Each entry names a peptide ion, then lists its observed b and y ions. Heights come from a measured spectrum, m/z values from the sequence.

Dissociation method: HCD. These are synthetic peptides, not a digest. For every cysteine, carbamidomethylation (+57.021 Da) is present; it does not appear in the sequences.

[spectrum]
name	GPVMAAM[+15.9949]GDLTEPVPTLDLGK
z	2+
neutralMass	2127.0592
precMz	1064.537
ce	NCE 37
	[147.113]=60 "y1"
	[155.081]=370 "b2"
	[204.134]=240 "y2"
	[254.150]=350 "b3"
	[317.218]=230 "y3"
	[385.190]=60 "b4"
	[432.245]=230 "y4"
	[456.228]=70 "b5"
	[527.265]=60 "b6"
	[545.329]=130 "y5"
	[646.377]=50 "y6"
	[674.300]=30 "b7"
	[743.430]=999 "y7"
	[842.498]=20 "y8"
	[846.348]=30 "b9"
	[939.551]=300 "y9"
	[1068.594]=30 "y10"
	[1169.641]=40 "y11"
	[1282.725]=30 "y12"
	[1454.774]=30 "y14"

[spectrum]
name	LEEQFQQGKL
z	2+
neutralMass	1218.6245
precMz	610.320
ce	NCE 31
	[132.102]=60 "y1"
	[243.134]=999 "b2"
	[260.197]=140 "y2"
	[317.218]=360 "y3"
	[360.706]=20 "y6^2"
	[372.177]=200 "b3"
	[424.735]=10 "y7^2"
	[445.277]=340 "y4"
	[489.256]=20 "y8^2"
	[500.235]=130 "b4"
	[553.777]=20 "y9^2"
	[573.336]=240 "y5"
	[647.304]=90 "b5"
	[720.404]=569 "y6"
	[775.362]=50 "b6"
	[848.462]=290 "y7"
	[903.421]=30 "b7"
	[977.505]=949 "y8"
	[1088.537]=110 "b9"
	[1106.548]=320 "y9"

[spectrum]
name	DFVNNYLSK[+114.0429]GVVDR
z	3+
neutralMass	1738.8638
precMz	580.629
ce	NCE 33
	[175.119]=240 "y1"
	[263.103]=539 "b2"
	[290.146]=150 "y2"
	[362.171]=60 "b3"
	[389.214]=330 "y3"
	[394.225]=100 "y6^2"
	[437.741]=140 "y7^2"
	[476.214]=10 "b4"
	[488.283]=160 "y4"
	[494.283]=70 "y8^2"
	[545.304]=999 "y5"
	[575.814]=80 "y9^2"
	[590.257]=30 "b5"
	[632.836]=90 "y10^2"
	[689.857]=80 "y11^2"
	[739.392]=40 "y12^2"
	[753.320]=40 "b6"
	[787.442]=170 "y6"
	[874.474]=639 "y7"
	[987.558]=390 "y8"
	[1150.621]=120 "y9"
	[1264.664]=50 "y10"

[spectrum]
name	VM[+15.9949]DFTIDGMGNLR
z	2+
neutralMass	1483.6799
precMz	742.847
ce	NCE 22
	[175.119]=97 "y1"
	[247.111]=463 "b2"
	[288.203]=73 "y2"
	[362.138]=366 "b3"
	[459.267]=268 "y4"
	[509.206]=341 "b4"
	[590.308]=73 "y5"
	[610.254]=219 "b5"
	[647.329]=463 "y6"
	[693.313]=244 "y12^2"
	[723.338]=171 "b6"
	[762.356]=828 "y7"
	[838.365]=122 "b7"
	[875.440]=487 "y8"
	[976.488]=658 "y9"
	[1026.427]=73 "b9"
	[1123.556]=195 "y10"
	[1238.583]=999 "y11"

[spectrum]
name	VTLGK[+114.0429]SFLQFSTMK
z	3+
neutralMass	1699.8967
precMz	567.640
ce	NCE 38
	[147.113]=480 "y1"
	[201.123]=789 "b2"
	[278.153]=519 "y2"
	[379.201]=440 "y3"
	[466.233]=899 "y4"
	[613.301]=999 "y5"
	[665.845]=100 "y10^2"
	[694.356]=90 "y11^2"
	[700.399]=50 "b6"
	[741.360]=649 "y6"
	[847.467]=80 "b7"
	[854.444]=599 "y7"
	[1001.512]=390 "y8"
	[1088.544]=929 "y9"
	[1330.682]=50 "y10"
	[1387.704]=60 "y11"